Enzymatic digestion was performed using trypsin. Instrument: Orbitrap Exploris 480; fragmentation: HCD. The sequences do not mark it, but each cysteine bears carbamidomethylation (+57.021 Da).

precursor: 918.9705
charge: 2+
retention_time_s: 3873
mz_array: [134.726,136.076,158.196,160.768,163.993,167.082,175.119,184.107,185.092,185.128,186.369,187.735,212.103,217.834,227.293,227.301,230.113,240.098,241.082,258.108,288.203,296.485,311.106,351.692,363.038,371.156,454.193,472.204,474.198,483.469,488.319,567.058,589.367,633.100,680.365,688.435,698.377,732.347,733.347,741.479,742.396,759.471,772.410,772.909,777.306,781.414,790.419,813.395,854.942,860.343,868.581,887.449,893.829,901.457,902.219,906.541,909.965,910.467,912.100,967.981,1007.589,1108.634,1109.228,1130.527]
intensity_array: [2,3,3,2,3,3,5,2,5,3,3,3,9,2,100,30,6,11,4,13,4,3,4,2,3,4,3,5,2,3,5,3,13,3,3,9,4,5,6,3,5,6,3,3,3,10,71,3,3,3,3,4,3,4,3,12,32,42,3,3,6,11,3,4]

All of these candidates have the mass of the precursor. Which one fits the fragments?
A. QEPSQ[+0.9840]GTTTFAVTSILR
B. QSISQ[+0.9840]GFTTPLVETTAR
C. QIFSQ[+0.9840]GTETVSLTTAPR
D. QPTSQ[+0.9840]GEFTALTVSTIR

Candidate A. Matched b and y ions by option: 13 for A, 2 for B, 2 for C and 4 for D.

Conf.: 0.95
Matched peaks: 167.082 = PS-H2O internal | 175.119 = y(1) | 185.092 = PS internal | 230.113 = a(2) | 240.098 = b(2)-H2O | 241.082 = b(2)-NH3 | 258.108 = b(2) | 288.203 = y(2) | 371.156 = PSQ[+0.9840]G internal | 472.204 = PSQ[+0.9840]GT internal | 488.319 = y(4) | 589.367 = y(5) | 688.435 = y(6) | 698.377 = y(13)²⁺ | 759.471 = y(7) | 781.414 = y(15)-H2O²⁺ | 790.419 = y(15)²⁺ | 854.942 = y(16)²⁺ | 906.541 = y(8) | 909.965 = precursor-H2O²⁺ | 910.467 = precursor-H2O²⁺ M+1 | 1007.589 = y(9) | 1108.634 = y(10)